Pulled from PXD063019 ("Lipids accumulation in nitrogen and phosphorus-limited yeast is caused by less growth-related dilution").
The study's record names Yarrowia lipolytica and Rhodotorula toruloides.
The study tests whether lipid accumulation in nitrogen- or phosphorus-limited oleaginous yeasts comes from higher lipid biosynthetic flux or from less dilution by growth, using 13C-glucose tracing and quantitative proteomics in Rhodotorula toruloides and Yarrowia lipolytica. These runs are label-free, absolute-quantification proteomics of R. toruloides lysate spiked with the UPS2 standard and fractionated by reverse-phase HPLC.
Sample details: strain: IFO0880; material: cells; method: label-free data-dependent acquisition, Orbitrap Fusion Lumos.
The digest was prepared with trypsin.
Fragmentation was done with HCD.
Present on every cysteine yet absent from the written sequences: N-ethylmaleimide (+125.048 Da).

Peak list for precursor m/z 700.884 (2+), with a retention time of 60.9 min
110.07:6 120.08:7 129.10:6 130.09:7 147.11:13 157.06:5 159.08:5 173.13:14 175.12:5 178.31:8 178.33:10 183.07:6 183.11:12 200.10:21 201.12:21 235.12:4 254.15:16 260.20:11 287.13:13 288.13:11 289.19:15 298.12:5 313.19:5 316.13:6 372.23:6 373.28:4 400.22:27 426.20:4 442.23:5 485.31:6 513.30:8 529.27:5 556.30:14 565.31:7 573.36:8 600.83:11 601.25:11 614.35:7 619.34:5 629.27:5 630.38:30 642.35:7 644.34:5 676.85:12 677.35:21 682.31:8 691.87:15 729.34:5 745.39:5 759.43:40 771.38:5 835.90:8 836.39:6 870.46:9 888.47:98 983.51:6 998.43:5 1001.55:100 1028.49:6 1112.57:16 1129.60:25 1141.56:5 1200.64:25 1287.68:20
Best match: LSAQLEEGAEILK
Confidence: secure, 99%
Other contenders: none
Modified residues: none
Calculated mass: 1399.7559 Da
Measured neutral mass: 1399.753 Da
Order not fixed by the main ion series: A9-E10
Ions assigned:
129.10	y1-H2O
130.09	y1-NH3
147.11	y1
159.08	internal SA
173.13	a2
183.11	b2-H2O
200.10	internal AQ
201.12	b2
254.15	b3-H2O
260.20	y2
287.13	internal SAQ
313.19	internal AQL
372.23	a4
373.28	y3
400.22	b4
442.23	internal AQLE
485.31	a5
513.30	b5
556.30	y10-H2O++
565.31	y10++
573.36	y5
600.83	y11++
614.35	a6
630.38	y6
642.35	b6
644.34	y12++
691.87	precursor-H2O++
759.43	y7
771.38	b7
870.46	y8-H2O
888.47	y8
1001.55	y9
1028.49	b10
1112.57	y10-NH3
1129.60	y10
1141.56	b11
1200.64	y11
1287.68	y12